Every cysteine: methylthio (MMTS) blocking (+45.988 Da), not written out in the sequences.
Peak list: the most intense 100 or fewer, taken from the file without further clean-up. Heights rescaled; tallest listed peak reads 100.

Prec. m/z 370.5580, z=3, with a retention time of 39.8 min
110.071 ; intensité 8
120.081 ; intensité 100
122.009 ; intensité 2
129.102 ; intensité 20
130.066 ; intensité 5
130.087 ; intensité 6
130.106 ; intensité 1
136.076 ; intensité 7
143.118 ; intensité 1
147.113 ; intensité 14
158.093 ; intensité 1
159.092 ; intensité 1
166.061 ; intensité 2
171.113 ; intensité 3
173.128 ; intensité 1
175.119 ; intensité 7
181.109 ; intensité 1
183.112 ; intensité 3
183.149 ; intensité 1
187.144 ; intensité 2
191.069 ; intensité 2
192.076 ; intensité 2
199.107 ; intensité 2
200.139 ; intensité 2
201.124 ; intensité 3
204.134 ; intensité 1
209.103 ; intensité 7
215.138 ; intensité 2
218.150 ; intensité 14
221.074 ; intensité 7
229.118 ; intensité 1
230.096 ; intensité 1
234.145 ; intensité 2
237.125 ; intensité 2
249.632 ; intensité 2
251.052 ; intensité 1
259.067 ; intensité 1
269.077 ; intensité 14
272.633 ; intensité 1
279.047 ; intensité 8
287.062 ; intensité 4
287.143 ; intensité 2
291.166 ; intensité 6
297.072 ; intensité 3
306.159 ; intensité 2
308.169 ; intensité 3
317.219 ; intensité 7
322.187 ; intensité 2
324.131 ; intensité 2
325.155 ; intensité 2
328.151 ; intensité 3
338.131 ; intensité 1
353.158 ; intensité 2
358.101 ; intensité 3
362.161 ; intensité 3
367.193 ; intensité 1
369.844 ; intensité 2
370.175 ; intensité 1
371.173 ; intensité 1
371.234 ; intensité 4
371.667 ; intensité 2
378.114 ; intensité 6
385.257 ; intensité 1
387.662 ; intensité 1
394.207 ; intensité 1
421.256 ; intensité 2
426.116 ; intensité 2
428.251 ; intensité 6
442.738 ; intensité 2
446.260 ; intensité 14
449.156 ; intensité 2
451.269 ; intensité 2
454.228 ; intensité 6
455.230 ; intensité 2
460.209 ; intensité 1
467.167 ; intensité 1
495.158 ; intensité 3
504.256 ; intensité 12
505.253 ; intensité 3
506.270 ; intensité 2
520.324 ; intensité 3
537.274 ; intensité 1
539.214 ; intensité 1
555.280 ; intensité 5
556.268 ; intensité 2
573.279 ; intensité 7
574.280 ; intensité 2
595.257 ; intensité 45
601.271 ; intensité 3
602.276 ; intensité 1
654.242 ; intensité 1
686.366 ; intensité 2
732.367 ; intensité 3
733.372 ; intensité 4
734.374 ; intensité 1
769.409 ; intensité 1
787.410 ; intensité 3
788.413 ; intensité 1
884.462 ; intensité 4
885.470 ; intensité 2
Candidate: VKLTITYGSK
Confidence in the match: good
Mods: none; Theoretical neutral mass: 1108.6492 Da; Error: +2.7 ppm; Explained intensity: 15%; Bond coverage: 6 of 9; Protein match: Fatty acid-binding protein, liver (Fabp1, P02692); Protein positions: 48-57; Observed mass: 1108.652 Da; Order taken from the database: V1-L3, T4-I5
Explained peaks:
y1-H2O 129.10
y1 147.11
Imm-Y 136.08
y4 454.23
y3 291.17
y1-NH3 130.09
y5 555.28
y2 234.15
y4 isotope 455.23
y7 769.41
y1-H2O isotope 130.11

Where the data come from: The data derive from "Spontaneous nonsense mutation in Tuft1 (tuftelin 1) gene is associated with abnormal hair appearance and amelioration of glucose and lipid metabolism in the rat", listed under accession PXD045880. The specimen is from Rattus norvegicus. Sample details: strain: BXH6 recombinant inbred; material: liver; genotype: Tuft1 nonsense mutant. Digestion of the proteins employed trypsin. Instrument used: Orbitrap Exploris 480. Fragmentation used: HCD.